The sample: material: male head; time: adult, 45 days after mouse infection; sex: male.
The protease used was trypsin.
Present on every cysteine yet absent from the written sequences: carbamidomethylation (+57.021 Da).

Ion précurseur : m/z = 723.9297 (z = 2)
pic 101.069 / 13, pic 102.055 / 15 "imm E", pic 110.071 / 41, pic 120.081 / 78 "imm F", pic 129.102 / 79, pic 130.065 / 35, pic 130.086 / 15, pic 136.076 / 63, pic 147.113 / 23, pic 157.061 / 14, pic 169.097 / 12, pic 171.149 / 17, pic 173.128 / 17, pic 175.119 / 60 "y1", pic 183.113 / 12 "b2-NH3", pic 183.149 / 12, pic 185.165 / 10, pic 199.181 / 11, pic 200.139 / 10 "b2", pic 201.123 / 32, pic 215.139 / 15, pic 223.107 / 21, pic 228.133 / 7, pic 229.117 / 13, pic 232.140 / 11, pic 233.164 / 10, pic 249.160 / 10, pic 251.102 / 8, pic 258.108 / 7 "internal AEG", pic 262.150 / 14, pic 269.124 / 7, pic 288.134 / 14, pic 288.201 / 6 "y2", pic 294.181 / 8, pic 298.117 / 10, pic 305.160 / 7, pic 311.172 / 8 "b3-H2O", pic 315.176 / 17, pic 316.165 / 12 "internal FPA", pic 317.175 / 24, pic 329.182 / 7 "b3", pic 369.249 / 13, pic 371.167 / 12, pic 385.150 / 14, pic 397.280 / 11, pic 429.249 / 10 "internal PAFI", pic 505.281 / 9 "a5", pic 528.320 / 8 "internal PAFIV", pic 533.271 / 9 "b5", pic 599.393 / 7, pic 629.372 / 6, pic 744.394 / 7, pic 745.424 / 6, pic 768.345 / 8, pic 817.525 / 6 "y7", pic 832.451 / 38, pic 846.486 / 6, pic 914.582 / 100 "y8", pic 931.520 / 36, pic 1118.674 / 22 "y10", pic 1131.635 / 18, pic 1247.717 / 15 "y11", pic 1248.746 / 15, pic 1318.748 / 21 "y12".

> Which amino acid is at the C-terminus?
Arginine (R)

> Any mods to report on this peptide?
No, none to report.

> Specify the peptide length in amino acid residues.
The peptide has 13 residues.

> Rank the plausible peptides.
KAEGFPAFIVVLR
Confidence: 99%
Other contenders: none in contention

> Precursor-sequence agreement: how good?
Calculated m/z: 723.9270; error: +3.7 ppm.

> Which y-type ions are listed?
y1, y2, y7, y8, y10, y11 and y12.